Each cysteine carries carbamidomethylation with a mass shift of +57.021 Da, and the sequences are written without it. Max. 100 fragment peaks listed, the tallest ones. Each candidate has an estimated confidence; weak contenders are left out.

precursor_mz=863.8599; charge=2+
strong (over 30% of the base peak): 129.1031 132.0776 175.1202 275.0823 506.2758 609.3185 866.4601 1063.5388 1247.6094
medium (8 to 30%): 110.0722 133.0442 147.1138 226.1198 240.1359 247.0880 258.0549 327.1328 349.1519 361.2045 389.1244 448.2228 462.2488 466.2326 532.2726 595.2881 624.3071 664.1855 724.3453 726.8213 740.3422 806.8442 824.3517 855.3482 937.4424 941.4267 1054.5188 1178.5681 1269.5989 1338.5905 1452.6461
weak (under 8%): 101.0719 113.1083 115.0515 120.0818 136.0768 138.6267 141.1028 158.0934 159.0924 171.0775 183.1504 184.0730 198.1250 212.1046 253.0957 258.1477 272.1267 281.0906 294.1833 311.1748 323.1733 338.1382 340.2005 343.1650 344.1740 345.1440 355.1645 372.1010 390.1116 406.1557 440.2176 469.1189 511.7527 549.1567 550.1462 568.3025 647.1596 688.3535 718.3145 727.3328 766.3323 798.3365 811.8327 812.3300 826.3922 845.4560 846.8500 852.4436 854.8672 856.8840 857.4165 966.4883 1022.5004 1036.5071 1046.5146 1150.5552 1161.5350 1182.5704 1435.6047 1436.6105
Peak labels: 175.1202 is y1, 361.2045 is y2, 462.2488 is y3, 609.3185 is y4, 724.3453 is y5, 852.4436 is y6, 966.4883 is y7, 1063.5388 is y8, 532.2726 is y8++, 1178.5681 is y9, 1338.5905 is y10, 1452.6461 is y11, 726.8213 is y11++, 806.8442 is y12++, 275.0823 is b2, 389.1244 is b3, 549.1567 is b4, 664.1855 is b5, 158.0934 is y1-NH3, 344.1740 is y2-NH3, 1046.5146 is y8-NH3, 1161.5350 is y9-NH3, 1435.6047 is y11-NH3, 718.3145 is y11-NH3++, 798.3365 is y12-NH3++, 258.0549 is b2-NH3, 372.1010 is b3-NH3, 647.1596 is b5-NH3, 247.0880 is a2, 854.8672 is parent-H2O++, 855.3482 is parent-NH3++, 327.1328 is int(DPN), 340.2005 is int(PNK), 390.1116 is int(NCD), 550.1462 is int(CNCD), 120.0818 is imm. F, 133.0442 is imm. C(cam), 159.0924 is imm. W, 1436.6105 is y11-NH3 iso1
Best match: NCNCDPNKDFTWR (prob. 0.99)
Monoisotopic mass: 1725.6988 Da; Explained intensity: 42%; Bond coverage: 12 of 12; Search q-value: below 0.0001; Protein: Glycolipid 2-alpha-mannosyltransferase 1 (MNT1, Q00310); Organism: Candida albicans; Order taken from the database: none

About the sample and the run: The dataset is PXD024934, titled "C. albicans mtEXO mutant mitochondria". Material from Candida albicans was analysed. The sample: material: isolated mitochondria; extract: FASP trypsin digest. Protein cleavage by trypsin. Data were collected with HCD fragmentation on LTQ Orbitrap Elite.